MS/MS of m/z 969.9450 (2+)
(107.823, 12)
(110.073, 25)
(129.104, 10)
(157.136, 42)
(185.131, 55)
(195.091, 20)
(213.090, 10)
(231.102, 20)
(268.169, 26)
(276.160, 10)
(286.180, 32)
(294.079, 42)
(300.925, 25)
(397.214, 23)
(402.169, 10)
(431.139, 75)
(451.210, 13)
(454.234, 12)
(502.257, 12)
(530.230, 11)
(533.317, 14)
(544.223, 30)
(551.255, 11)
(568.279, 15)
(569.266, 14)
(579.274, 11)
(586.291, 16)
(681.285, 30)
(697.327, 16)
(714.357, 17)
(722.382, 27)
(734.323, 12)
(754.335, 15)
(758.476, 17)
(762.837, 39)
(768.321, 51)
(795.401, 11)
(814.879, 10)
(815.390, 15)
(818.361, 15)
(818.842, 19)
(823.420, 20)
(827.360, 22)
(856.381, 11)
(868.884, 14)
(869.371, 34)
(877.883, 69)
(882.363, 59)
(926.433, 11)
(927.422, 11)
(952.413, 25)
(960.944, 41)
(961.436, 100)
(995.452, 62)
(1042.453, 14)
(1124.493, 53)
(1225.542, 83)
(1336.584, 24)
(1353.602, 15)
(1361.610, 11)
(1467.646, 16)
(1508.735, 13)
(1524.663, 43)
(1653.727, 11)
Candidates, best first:
1. ALTEGNQTELNSHLHC(cam)D: 99%
Mods: carbamidomethylation on C16
Formula: C78H123N25O31S
Theoretical neutral mass: 1937.8538 Da
Cleavages seen: 14 of 16
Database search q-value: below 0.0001
Observed mass: 1937.875 Da
Peaks accounted for: y_2 = 294.079 | y_3 = 431.139 | y_4 = 544.223 | y_5 = 681.285 | y_6 = 768.321 | y_7 = 882.363 | y_8 = 995.452 | y_9 = 1124.493 | y_10 = 1225.542 | y_11 = 1353.602 | y_12 = 1467.646 | y_12++ = 734.323 | y_13 = 1524.663 | y_13++ = 762.837 | y_14 = 1653.727 | y_14++ = 827.360 | y_15++ = 877.883 | b_2 = 185.131 | b_3 = 286.180 | b_6 = 586.291 | b_7 = 714.357 | y_11-NH3 = 1336.584 | y_14-H2O++ = 818.361 | y_14-NH3++ = 818.842 | y_15-H2O++ = 868.884 | y_15-NH3++ = 869.371 | b_3-H2O = 268.169 | b_4-H2O = 397.214 | b_5-H2O = 454.234 | b_6-H2O = 568.279 | b_6-NH3 = 569.266 | b_7-NH3 = 697.327 | b_9-H2O = 926.433 | b_9-NH3 = 927.422 | a_2 = 157.136 | precursor-H2O++ = 960.944 | precursor-NH3++ = 961.436 | int TE-H2O = 213.090 | int TE = 231.102 | int TEGN = 402.169 | H immonium = 110.073

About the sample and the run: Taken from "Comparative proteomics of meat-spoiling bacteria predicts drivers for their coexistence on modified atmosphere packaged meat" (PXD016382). Sample details: material: bacterial cells; medium: meat simulation medium; time: exponential growth phase. Peptides were produced with trypsin as the protease. Data were collected with HCD fragmentation on Q Exactive HF-X.